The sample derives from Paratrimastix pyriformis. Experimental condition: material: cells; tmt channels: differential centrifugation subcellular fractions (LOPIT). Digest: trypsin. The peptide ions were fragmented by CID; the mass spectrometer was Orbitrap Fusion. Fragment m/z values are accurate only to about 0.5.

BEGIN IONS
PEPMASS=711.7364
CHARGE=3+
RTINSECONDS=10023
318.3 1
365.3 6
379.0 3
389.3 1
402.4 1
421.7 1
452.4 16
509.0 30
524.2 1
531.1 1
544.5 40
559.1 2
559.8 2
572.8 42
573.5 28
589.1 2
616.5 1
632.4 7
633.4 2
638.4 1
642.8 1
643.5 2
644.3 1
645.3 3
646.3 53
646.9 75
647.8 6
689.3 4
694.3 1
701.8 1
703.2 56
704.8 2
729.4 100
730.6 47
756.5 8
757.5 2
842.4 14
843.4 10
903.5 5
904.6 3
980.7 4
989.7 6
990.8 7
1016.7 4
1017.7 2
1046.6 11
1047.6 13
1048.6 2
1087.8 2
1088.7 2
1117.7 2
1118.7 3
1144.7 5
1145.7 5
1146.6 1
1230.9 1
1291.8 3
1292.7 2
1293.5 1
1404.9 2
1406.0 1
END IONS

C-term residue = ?
Arginine, written R.

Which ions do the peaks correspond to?
ion	m/z
y5	632.4
y6 +P	729.4
y6++	365.3
y7 +I	842.4
y8 +F	989.7
y9 +G	1046.6
y10 +A	1117.7
y12++ +FL	689.3
b5	756.5
b6 +F	903.5
b6++	452.4
b7 +L	1016.7
b7++	509.0
b8 +A	1087.8
b8++	544.5
b9 +G	1144.7
b9++	572.8
b10 +F	1291.8
b10++	646.3
b11++ +I	703.2
y5 iso1	633.4
y6 iso1	730.6
b5 iso1	757.5
b6 iso1	904.6
b7 iso1	1017.7
b10 iso1	1292.7

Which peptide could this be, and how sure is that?
[TMT6plex]-EGINIFLAGFIPTENLR - 99%